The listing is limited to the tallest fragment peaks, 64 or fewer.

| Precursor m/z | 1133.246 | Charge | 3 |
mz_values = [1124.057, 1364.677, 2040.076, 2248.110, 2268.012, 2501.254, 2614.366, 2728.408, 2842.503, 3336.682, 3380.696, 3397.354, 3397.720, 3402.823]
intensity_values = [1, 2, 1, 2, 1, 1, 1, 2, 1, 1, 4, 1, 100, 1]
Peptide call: GNQQEINLSFVEKGNYVISIETENETVSKK
Est. probability: 0.60
Observed mass: 3396.716 Da
Explained peaks: p 3397.720, y12 1364.677, y24 2728.408, y22 2501.254, y23 2614.366

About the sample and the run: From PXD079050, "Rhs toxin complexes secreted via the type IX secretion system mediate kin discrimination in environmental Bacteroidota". Sample species: Chryseobacterium nematophagum. Sample conditions: material: culture supernatant (secreted proteins); genotype: wild type; time: overnight culture; extract: TCA precipitation. Digested with trypsin. The mass spectrometer used for acquisition was timsTOF HT.